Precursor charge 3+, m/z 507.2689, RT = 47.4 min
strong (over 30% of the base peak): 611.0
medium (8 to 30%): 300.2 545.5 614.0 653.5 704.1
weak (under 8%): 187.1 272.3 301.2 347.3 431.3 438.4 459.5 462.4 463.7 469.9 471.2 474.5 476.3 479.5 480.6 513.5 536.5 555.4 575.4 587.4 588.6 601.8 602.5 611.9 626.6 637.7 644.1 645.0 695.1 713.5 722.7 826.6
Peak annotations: 272.3 -> a2+, 300.2 -> b2+, 438.4 -> y8++, 476.3 -> y4+, 545.5 -> y10++, 575.4 -> y5+, 611.0 -> y11++, 704.1 -> y12++
Leading candidate: IWMLTGDKVETAR
How sure: 99%
Mods: none
Molecular formula: C67H110N18O20S
Monoisotopic mass: 1518.7864 Da
Explained intensity: 70%
Cleavages seen: 6 of 12
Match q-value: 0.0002
Species: Saccharomyces cerevisiae
Measured neutral mass: 1518.785 Da
Order taken from the database: L4-T5, G6-K8, E10-R13

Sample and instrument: Organism(s): Saccharomyces cerevisiae. The sample: material: cells; treatment: DSSO crosslinking 2.5 mM; extract: GFP-Trap pull-down. Protein cleavage by trypsin. The measurements used LTQ Orbitrap Velos as the mass spectrometer and CID for fragmentation. MS2 resolution: low (0.5 m/z tolerance).